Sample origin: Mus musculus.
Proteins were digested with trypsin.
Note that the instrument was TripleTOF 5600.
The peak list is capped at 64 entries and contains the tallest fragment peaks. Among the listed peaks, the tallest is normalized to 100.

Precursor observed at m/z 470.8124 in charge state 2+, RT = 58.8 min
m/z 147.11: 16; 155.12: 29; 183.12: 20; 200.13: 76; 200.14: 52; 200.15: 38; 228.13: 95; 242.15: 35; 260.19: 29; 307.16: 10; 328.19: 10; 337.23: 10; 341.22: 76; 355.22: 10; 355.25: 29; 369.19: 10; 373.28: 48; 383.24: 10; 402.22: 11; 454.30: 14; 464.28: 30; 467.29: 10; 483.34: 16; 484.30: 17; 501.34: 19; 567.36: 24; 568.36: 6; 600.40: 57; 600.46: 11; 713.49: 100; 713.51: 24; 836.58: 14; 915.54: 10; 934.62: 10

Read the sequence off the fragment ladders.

Precursor m/z 470.8124, charge 2+, neutral mass 939.610 Da.

y series, C-terminal end first, starting from the mass of water plus a proton (19.018):
y1 147.11: +128.09 = K
y2 260.19: +113.08 = L/I
y3 373.28: +113.09 = L/I
y4 501.34: +128.06 = Q
y5 600.40: +99.06 = V
y6 713.49: +113.09 = L/I
From the last y ion to the whole peptide (MH+): 227.13 = perhaps A + R, or L/I + N, or Q + V (order unknown)

b-ion ladder, read starting at the N-terminus, from a single proton (1.007):
b2 228.13: +227.12 = perhaps A + R, or L/I + N, or Q + V (order unknown)
b3 341.22: +113.09 = L/I

These singly charged ions give only part of the sequence: [gap 227.12]LVQLLK. I and L are not distinguished.

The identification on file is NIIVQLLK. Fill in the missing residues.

- NI: calculated 227.127, observed 227.12
Total: 939.612 Da calculated, 939.610 Da from the precursor.

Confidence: 99%
Assigned peaks: 147.11 [y1+]; 200.14 [a2+]; 228.13 [b2+]; 260.19 [y2+]; 341.22 [b3+]; 373.28 [y3+]; 454.30 [int. IIVQ]; 484.30 [y4-NH3+]; 501.34 [y4+]; 600.40 [y5+]; 713.49 [y6+]